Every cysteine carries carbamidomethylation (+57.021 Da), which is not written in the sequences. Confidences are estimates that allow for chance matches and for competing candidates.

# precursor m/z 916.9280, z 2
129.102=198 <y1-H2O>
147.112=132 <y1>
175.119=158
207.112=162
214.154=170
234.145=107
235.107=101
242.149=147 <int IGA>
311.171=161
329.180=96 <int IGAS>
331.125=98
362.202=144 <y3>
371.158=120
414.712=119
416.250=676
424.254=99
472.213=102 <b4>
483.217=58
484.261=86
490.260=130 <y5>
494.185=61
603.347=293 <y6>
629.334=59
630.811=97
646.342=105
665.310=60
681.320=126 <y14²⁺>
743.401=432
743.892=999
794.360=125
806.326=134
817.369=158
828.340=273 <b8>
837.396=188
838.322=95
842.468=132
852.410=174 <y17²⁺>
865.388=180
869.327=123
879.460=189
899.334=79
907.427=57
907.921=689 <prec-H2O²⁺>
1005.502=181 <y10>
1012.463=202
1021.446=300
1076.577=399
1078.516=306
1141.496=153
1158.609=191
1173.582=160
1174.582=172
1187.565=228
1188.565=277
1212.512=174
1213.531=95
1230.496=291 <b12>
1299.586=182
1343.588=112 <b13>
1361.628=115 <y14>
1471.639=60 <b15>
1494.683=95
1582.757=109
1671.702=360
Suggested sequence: EGERPGSDGVMDIGASQK (90%)
Modifications: none; Share of listed intensity explained: 27%; Backbone bonds with an ion: 7 of 17; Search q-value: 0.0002; Stretches of unproven order: G2-R4, P5-D8, G9-D12, G14-A15, S16-Q17

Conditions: Experimental condition: organism: Synechococcus; treatment: uninfected. Proteolytic enzyme: trypsin. MS2 spectra: HCD, acquired on Q Exactive.